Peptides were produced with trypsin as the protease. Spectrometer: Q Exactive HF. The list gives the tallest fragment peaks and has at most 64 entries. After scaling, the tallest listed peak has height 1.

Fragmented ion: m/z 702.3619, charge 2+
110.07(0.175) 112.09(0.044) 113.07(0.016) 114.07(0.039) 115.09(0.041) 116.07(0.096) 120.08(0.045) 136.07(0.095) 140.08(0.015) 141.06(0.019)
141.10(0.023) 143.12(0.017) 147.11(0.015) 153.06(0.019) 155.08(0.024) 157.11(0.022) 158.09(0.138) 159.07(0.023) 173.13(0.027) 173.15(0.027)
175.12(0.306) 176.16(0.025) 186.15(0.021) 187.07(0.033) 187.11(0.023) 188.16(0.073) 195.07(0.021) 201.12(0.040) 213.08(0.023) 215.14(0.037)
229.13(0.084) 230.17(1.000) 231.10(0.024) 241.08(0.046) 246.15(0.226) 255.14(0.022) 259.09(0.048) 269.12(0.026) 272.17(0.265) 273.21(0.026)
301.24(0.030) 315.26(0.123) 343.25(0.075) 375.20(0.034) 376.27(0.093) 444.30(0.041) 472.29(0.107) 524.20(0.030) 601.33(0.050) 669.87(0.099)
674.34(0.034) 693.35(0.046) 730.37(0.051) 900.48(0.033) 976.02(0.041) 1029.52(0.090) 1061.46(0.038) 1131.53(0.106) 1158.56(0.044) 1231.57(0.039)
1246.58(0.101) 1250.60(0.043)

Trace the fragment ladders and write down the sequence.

The uncharged mass of the precursor at m/z 702.3619 (2+) is 1402.709 Da.

y ladder, read from the C-terminal end, beginning with water plus a proton (19.018):
y1 175.12: +156.10 = R
y2 246.15: +71.03 = A
y3 375.20: +129.05 = E
y 674.34: +299.14 = residues left unassigned
y 1061.46: +387.12 = residues left unassigned
From the last y ion to the whole peptide (MH+): 342.26 = L/I with the terminal +229.16

b series, N-terminal end first, starting from the mass of a proton (1.007):
b1 343.25: +342.24 = L/I with the terminal +229.16
b2 472.29: +129.04 = E
b3 601.33: +129.04 = E
b4 730.37: +129.04 = E
b6 900.48: +170.11 = maybe A + V, or G + L/I; order not shown
b7 1029.52: +129.04 = E
b8 1158.56: +129.04 = E
The last b ion falls 227.15 short of MH+ minus water, which corresponds to maybe A + R, or L/I + N, or Q + V; order not shown

Combined: (tmt)-LEEE(170.11 Da)EEAR. These steps give only the mass of each gap. L stands for leucine or isoleucine, which have the same mass.

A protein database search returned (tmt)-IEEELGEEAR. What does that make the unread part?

LG weighs 170.106, for the gap of 170.11.
Total: 1402.714 Da calculated, 1402.709 Da from the precursor.

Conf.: 0.99
Annotation: 112.09 Imm-R-NH3, 157.11 y1-H2O, 158.09 y1-NH3, 175.12 y1, 229.13 y2-NH3, 230.17 intact tag, 246.15 y2, 315.26 a1, 343.25 b1, 375.20 y3, 444.30 a2, 472.29 b2, 601.33 b3, 674.34 y6, 693.35 parent-H2O++, 730.37 b4, 900.48 b6, 1029.52 b7, 1061.46 y9, 1158.56 b8